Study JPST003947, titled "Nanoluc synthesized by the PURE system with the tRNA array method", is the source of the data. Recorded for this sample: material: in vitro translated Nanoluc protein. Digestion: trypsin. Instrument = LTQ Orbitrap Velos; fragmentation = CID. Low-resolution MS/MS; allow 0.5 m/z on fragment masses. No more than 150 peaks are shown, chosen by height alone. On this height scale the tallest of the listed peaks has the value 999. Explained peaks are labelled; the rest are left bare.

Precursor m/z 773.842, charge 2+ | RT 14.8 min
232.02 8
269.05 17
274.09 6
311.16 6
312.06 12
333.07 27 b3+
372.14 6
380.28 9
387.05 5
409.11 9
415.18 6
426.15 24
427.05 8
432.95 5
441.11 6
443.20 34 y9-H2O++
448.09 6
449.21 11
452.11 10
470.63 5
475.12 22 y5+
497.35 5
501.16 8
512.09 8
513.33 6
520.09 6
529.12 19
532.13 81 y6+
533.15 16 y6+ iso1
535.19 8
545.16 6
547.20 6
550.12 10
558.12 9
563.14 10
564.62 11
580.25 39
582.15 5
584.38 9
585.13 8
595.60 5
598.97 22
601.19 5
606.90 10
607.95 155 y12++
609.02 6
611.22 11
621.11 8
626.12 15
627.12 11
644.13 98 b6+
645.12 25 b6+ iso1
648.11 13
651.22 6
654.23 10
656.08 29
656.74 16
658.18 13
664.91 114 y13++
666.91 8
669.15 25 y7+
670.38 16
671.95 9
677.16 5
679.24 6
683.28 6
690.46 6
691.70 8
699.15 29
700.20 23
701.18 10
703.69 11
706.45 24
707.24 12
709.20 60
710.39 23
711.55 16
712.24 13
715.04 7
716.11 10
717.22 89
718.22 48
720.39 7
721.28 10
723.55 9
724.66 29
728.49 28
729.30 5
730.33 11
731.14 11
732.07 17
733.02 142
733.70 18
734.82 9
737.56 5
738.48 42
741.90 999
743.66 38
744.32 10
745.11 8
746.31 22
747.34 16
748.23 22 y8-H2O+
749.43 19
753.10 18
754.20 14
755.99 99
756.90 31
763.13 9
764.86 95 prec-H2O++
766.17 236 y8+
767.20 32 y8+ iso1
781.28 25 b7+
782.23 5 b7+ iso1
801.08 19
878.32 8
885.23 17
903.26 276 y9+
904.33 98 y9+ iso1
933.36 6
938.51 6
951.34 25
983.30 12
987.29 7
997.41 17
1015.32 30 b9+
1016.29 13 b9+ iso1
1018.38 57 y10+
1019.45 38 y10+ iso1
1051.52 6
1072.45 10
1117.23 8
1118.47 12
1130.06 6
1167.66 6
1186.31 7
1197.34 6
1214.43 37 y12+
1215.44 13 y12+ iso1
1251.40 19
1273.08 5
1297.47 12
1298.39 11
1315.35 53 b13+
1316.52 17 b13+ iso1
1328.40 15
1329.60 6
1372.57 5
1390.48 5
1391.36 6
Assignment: AM(+15.99)NPVDHPHGGGEGR
Estimated confidence: 99%
Other candidates: n/a
Monoisotopic mass: 1545.6743 Da | Termini: one end was not made by the enzyme